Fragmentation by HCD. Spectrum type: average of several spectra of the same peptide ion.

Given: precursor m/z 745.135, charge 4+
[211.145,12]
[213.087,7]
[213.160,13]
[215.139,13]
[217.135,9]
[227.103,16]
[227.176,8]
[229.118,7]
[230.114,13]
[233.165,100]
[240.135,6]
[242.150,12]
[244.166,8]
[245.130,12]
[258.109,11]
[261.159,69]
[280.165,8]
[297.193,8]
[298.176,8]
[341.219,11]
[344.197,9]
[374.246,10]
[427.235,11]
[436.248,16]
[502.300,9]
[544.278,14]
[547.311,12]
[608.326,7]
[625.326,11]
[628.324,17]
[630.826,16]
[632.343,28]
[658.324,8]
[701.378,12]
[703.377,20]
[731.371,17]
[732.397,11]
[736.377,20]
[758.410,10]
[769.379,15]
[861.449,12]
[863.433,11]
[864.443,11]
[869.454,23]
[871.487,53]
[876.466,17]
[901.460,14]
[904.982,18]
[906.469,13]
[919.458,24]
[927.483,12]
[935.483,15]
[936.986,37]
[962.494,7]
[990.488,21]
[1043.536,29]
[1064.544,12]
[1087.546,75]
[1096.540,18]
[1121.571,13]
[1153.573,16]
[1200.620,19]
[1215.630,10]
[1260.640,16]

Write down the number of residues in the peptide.
Number of residues: 26.

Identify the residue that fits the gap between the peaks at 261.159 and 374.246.
Spacing 113.087 -> leucine or isoleucine (L/I), residue mass 113.084.

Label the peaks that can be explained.
ion	m/z
a2	233.165
y9	1087.546
b2	261.159
y16^2	936.986
y8	990.488
y16-CH4SO^2	904.982
y19^2	1096.540
y12^2	731.371
y20^2	1153.573
PE internal	227.103
y20^3	769.379
y9^2	544.278
VL internal	213.160
y24^3	906.469
y20-CH4SO^2	1121.571
y7	861.449
b13^2	701.378
y19-CH4SO^2	1064.544
y6	732.397
b3	374.246
y10	1215.630
y4	502.300
PAKDM[Oxidation]V internal	658.324
LL internal	227.176
PAK internal	297.193
LD internal	229.118
y10^2	608.326
DP internal	213.087

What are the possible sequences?
FLLANLNGFDPAKDM[Oxidation]VKPEEMVVLDR
Posterior probability: 0.99
Other possibilities: none

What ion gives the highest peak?
At m/z 233.165 the ion is a2, which denotes the first 2 residues (FL), charge 1+, minus CO.

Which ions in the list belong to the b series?
b2, b3 and b13.

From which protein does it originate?
Isoleucine--tRNA ligase (ileS, P00956), residues 661 to 686.

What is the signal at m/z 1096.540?
Peak at m/z 1096.540, assigned y19^2: the last 19 residues (GFDPAKDMVKPEEMVVLDR), charge 2+.